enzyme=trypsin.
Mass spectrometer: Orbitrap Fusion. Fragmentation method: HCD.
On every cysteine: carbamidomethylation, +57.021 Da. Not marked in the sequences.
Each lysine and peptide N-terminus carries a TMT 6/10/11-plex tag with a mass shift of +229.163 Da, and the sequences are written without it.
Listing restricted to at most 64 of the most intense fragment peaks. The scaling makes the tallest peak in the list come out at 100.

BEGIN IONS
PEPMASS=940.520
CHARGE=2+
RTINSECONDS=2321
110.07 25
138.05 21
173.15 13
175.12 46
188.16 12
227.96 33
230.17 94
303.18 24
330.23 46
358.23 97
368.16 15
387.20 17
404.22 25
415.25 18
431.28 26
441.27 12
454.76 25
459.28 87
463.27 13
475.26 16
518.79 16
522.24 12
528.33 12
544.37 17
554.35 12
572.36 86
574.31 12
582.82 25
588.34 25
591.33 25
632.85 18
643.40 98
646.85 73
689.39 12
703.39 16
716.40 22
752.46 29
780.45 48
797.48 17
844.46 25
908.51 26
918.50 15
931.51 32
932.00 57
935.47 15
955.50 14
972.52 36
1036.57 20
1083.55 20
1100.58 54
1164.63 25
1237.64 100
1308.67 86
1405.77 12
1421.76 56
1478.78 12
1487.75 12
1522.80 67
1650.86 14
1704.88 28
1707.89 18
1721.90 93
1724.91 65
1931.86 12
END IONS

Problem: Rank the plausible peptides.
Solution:
* QTLAHQQQQLATQR, 0.99

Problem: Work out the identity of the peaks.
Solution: {"y1+": 175.12, "y2+": 303.18, "y3+": 404.22, "y4+": 475.26, "y5+": 588.34, "y6+": 716.40, "y7+": 844.46, "y8+": 972.52, "y9+": 1100.58, "y10+": 1237.64, "y11+": 1308.67, "y12+": 1421.76, "y13+": 1522.80, "b1+": 358.23, "b2+": 459.28, "b3+": 572.36, "b4+": 643.40, "b5+": 780.45, "b6+": 908.51, "b7+": 1036.57, "b7++": 518.79, "b8+": 1164.63, "b8++": 582.82, "b9++": 646.85, "b10+": 1405.77, "b10++": 703.39, "y3-NH3+": 387.20, "y8-NH3+": 955.50, "y9-NH3+": 1083.55, "b2-H2O+": 441.27, "b3-H2O+": 554.35, "b8-NH3++": 574.31, "a1+": 330.23, "a2+": 431.28, "a3+": 544.37, "a5+": 752.46, "prec-H2O++": 931.51, "prec-NH3++": 932.00, "HQQQ internal": 522.24, "Imm-H": 110.07, "cleaved tag": 230.17}

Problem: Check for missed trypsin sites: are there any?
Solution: None were missed.

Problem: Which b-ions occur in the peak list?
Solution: b1, b2, b3, b4, b5, b6, b7, b8, b9 and b10.